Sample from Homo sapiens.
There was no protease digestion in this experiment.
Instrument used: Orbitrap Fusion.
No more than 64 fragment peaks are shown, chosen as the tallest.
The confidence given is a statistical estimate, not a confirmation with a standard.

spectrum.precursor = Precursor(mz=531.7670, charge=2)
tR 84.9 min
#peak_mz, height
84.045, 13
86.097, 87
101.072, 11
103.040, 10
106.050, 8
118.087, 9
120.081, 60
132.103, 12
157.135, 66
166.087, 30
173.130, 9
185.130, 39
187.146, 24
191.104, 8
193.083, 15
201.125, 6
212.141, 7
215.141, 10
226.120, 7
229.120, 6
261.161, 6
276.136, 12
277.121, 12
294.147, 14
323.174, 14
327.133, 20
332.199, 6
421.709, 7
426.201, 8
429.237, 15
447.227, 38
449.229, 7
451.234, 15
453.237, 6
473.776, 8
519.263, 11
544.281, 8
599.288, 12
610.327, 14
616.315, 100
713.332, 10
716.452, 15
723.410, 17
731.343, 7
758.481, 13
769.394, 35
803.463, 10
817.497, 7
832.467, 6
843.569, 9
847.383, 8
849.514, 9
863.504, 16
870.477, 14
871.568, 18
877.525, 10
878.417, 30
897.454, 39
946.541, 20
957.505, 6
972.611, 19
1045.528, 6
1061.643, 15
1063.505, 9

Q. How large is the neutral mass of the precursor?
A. 1061.519 Da, i.e. (m/z − 1.00728) × 2.

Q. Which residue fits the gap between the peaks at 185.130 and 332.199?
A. The residue mass of phenylalanine (F) is 147.068, which matches the gap of 147.069.

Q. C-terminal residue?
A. F, phenylalanine.

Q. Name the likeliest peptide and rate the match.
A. AIFDPPQQF - very strong

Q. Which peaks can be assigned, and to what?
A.
m/z 166.087: y(1)
m/z 294.147: y(2)
m/z 519.263: y(4)
m/z 616.315: y(5)
m/z 731.343: y(6)
m/z 878.417: y(7)
m/z 185.130: b(2)
m/z 332.199: b(3)
m/z 447.227: b(4)
m/z 544.281: b(5)
m/z 769.394: b(7)
m/z 897.454: b(8)
m/z 276.136: y(2)-H2O
m/z 277.121: y(2)-NH3
m/z 599.288: y(5)-NH3
m/z 713.332: y(6)-H2O
m/z 157.135: a(2)
m/z 226.120: int PQ
m/z 261.161: int IF
m/z 323.174: int PPQ
m/z 451.234: int PPQQ
m/z 84.045: Imm-Q-NH3
m/z 86.097: Imm-L/I
m/z 101.072: Imm-Q
m/z 120.081: Imm-F
Likely also present: SLFRVITEV, 2+, precursor 532.31. Ions: y(1) 118.087, b(2) 201.125, b(6) 716.452, b(7) 817.497, y(7) 863.504, b(8) 946.541